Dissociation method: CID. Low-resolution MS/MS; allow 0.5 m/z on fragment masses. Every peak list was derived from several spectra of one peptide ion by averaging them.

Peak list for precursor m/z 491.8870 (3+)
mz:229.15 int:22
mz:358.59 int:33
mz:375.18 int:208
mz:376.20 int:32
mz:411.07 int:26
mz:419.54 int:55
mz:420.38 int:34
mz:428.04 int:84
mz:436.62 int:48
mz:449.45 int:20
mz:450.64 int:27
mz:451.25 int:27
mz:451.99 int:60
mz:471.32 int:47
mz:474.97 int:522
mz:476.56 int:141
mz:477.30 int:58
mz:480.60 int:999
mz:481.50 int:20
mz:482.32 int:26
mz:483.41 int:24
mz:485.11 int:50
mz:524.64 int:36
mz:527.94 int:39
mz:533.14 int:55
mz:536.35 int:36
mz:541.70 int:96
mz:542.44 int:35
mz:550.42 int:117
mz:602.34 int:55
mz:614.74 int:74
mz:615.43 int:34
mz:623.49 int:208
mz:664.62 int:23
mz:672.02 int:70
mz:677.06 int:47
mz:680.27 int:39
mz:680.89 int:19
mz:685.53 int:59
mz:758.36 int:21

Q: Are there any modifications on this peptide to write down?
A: None.

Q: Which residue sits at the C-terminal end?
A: K, that is, lysine.

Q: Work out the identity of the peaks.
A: 375.18 y3 | 602.34 y5 | 623.49 y10^2 | 680.27 y11^2 | 229.15 b2 | 758.36 b6 | 436.62 b7^2 | 550.42 b9^2 | 428.04 b7-H2O^2 or b7-NH3^2 | 541.70 b9-NH3^2 or b9-H2O^2 | 376.20 y3 isotope

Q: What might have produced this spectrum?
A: NNDHYNNNLNNK (prob. 99%)

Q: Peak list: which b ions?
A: b2, b6, b7 and b9.

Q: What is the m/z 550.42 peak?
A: The peak at m/z 550.42 is the ion b9^2, which here means the first 9 residues (NNDHYNNNL), charge 2+.

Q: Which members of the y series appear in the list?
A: y3, y5, y10 and y11.